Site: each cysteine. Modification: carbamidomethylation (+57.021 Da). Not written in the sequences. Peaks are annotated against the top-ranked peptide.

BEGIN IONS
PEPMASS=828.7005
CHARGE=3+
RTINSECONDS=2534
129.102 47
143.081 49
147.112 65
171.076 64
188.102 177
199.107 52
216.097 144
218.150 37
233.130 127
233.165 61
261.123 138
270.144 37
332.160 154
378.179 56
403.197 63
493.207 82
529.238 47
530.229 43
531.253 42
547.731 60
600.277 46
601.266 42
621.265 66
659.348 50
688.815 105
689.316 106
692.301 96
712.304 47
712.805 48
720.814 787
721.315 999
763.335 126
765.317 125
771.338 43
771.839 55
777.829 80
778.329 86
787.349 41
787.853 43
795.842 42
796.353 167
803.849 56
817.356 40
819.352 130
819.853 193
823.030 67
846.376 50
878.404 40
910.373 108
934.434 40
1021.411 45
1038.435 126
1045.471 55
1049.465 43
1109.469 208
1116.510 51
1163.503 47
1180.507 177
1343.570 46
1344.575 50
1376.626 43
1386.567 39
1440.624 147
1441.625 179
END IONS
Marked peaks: 147.112 [y1 +K], 765.317 [y7], 878.404 [y8 +I], 1049.465 [y10 +GN], 1163.503 [y11 +N], 934.434 [b8], 547.731 [b9^2 +C], 803.849 [b14^2], 129.102 [y1-18], 529.238 [b5-17], 233.165 [a2], 823.030 [parent-17^3]
Candidate peptides:
1. LFGNNHNHCINNGNITENGCGK	90%
Modifications: only the fixed ones; Chemical formula: C100H154N36O35S2; Theoretical neutral mass: 2483.0819 Da; Error: -0.9 ppm; Matched intensity: 10%; Backbone bonds with an ion: 7 of 21; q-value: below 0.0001
Apparently also in the isolation window: NTPYAAQM(+15.99)AAQDCAK (2+, m/z 828.36): 216.097 [b2], 218.150 [y2], 378.179 [y3], 493.207 [y4], 621.265 [y5], 692.301 [y6], 763.335 [y7], 910.373 [y8], 1038.435 [y9], 1109.469 [y10], 1180.507 [y11], 1343.570 [y12], 1440.624 [y13]

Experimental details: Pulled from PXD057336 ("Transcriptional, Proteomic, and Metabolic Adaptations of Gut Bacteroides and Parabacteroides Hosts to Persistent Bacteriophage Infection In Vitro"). The proteins were cleaved with trypsin. The mass spectrometer used was Orbitrap Exploris 480, with HCD as the fragmentation method.